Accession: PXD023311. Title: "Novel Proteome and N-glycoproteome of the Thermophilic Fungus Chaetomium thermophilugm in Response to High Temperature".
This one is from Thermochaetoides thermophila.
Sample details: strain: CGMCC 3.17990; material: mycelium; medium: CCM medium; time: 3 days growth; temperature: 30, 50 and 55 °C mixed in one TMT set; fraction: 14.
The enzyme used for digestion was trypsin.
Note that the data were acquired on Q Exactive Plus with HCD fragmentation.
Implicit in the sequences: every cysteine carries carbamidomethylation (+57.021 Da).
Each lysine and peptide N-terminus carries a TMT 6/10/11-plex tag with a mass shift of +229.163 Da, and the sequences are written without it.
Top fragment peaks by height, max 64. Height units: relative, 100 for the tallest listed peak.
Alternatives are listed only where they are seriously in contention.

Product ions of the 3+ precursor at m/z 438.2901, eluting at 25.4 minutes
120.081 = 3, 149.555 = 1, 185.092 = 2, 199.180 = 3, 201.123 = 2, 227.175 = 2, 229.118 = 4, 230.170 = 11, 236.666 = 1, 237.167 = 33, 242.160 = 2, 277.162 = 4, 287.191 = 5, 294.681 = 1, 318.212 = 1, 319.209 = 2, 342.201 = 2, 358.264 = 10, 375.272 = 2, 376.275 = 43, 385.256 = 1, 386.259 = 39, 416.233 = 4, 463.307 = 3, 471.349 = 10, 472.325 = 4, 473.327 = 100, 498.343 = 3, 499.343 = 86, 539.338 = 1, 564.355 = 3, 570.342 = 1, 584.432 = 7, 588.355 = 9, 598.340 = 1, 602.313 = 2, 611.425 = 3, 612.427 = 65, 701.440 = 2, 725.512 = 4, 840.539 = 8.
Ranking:
  GVILLDPK 99%
PTMs: only the fixed ones
Formula: C56[13C]8H111N11[15N]2O15
Calculated mass: 1311.8532 Da
Precursor error: -3.6 ppm
Matched intensity: 91%
Bonds covered: 7 of 7
Protein match: NAD-specific glutamate dehydrogenase (CTHT_0027020, G0S6V6)
Protein positions: 647-654
Stretches of unproven order: none
Peak assignments:
y2	473.327
b3	499.343
b4	612.427
y1	376.275
b2	386.259
y2++	237.167
whole tag	230.170
a3	471.349
a2	358.264
y3	588.355
b6	840.539
a4	584.432
b1	287.191
int. LD	229.118
b5	725.512
int. IL-CO	199.180
int. IL	227.175
int. LLD	342.201
y4	701.440
int. LD-CO	201.123
y3++	294.681
y3-H2O	570.342